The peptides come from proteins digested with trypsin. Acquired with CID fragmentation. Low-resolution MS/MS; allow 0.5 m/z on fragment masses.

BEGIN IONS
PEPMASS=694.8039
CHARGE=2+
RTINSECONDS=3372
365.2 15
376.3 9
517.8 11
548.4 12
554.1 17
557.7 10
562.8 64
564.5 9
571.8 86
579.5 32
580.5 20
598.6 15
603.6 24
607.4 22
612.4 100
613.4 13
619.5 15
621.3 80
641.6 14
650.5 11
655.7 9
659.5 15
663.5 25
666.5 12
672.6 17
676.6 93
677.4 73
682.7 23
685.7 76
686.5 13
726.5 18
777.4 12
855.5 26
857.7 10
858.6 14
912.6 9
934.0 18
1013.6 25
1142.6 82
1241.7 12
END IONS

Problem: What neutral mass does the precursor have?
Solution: The neutral mass is 1387.593 Da, from (m/z − 1.00728) × 2.

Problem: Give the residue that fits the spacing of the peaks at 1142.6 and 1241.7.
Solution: The distance between the peaks is 99.1, which fits the residue mass of valine (V), 99.1.

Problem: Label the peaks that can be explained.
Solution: 663.5 is y6; 777.4 is y7; 612.4 is b5; 726.5 is b6; 855.5 is b7; 912.6 is b8; 1142.6 is b10; 1241.7 is b11; 621.3 is b11 2+; 376.3 is b3 or y3; 571.8 is b10 2+ or y10-H2O 2+; 1013.6 is y9 or b9; 685.7 is parent-H2O 2+; 613.4 is b5 M+1

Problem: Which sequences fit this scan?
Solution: DLM(ox)HVNEGTEVE
Assignment confidence: 0.98